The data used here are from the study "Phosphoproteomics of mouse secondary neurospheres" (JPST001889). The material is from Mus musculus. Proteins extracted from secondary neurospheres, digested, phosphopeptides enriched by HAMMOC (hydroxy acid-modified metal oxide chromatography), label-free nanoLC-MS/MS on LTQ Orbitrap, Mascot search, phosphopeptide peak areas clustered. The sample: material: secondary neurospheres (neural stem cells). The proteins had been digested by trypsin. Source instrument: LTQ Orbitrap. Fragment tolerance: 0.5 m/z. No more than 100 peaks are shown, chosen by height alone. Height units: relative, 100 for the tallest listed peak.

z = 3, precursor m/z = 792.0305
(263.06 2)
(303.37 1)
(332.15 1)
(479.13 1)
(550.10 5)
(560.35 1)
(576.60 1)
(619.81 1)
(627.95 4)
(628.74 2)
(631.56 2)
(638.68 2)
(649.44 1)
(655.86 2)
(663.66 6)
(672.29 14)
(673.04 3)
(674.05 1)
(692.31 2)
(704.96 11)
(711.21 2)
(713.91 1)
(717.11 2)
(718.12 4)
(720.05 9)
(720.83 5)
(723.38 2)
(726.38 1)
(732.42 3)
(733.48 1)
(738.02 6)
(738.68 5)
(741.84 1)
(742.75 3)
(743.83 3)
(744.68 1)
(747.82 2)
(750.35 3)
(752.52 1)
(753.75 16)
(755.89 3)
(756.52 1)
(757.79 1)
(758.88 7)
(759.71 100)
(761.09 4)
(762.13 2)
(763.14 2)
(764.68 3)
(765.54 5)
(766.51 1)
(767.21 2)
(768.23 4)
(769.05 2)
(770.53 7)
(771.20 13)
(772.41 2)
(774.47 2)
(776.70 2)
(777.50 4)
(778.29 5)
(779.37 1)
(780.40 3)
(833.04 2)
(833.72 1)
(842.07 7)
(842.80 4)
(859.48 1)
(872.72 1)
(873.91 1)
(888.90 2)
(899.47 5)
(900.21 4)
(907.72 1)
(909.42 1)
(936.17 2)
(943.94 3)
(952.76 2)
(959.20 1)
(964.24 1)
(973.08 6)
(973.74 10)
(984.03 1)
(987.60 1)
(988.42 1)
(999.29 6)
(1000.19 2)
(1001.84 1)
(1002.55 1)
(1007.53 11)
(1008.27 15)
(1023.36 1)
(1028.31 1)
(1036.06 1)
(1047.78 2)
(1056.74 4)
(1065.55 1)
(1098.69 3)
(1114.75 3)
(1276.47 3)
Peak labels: 550.10 -> y10(2+) | 627.95 -> y11(2+) | 663.66 -> y12(2+) | 672.29 -> y18-H3PO4(3+) | 692.31 -> b5 | 704.96 -> y18(3+) | 720.05 -> y13(2+) | 723.38 -> b6-H3PO4 | 759.71 -> precursor-H3PO4(3+) | 777.50 -> y14(2+) | 842.07 -> y15(2+) | 973.08 -> y17(2+) | 1007.53 -> y18-H3PO4(2+) | 1056.74 -> y18(2+) | 1098.69 -> y10 | 1276.47 -> b10
ID: M[+15.9949]DS[+79.9663]FDEDLARPSGLLAQERK
Confidence: confident, 99%
Mods: oxidation on M1 and phosphorylation on S3; Elemental formula: C96H157N28O38PS; Theoretical neutral mass: 2373.0672 Da; Precursor mass error: +1.0 ppm; Cleavages seen: 8 of 19; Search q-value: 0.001; Taxon: Mus musculus; Residues the ladder does not order: M1-D2, F4-D5, P11-K20